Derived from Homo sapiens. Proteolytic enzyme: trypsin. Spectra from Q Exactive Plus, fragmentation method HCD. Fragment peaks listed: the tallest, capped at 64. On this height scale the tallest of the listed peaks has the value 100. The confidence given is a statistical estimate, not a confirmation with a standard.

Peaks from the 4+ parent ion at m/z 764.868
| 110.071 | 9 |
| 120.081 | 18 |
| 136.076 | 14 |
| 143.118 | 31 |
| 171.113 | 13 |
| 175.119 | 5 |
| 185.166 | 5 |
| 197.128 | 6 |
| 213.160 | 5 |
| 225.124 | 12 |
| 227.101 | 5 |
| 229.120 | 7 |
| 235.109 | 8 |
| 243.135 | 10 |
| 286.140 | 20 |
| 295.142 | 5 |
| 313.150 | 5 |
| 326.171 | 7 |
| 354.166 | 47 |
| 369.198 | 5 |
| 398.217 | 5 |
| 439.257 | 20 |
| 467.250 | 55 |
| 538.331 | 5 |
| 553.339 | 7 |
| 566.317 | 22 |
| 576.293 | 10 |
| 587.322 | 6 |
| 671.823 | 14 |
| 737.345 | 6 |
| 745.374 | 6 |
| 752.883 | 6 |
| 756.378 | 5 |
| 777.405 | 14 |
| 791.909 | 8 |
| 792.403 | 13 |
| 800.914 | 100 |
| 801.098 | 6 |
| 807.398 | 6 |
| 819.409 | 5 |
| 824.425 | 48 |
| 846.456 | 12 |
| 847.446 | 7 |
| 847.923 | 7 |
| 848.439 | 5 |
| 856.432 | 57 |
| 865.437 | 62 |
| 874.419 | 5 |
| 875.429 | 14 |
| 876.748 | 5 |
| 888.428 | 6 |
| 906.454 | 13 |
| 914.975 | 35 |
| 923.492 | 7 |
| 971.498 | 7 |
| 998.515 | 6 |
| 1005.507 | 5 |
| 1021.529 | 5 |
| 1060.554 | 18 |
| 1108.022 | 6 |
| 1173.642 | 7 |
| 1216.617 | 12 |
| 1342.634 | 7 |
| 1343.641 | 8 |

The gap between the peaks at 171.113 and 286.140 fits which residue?
They sit 115.027 apart, and that matches aspartate (D) (residue mass 115.027).

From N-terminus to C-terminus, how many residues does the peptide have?
25 amino acid residues.

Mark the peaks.
175.119 y1+ +R; 369.198 y2+ +H(cam); 745.374 y5+ +NYV; 874.419 y6+ +E; 1342.634 y10+; 671.823 y10++; 737.345 y11++ +M; 1108.022 y17++; 819.409 y19+++ +IQ; 875.429 y21+++ +PA; 171.113 b2+ +GL; 286.140 b3+ +D; 792.403 b14++; 906.454 b16++ +MP; 824.425 b8-H2O+; 1060.554 b10-H2O+; 1173.642 b11-H2O+; 587.322 b11-H2O++; 143.118 a2+; 110.071 Imm-H; 120.081 Imm-F; 136.076 Imm-Y; 1343.641 y10+ isotope

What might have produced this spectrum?
GLDFPAIQHVINYDMPEEIENYVH(cam)R
Certainty: highly likely, 90%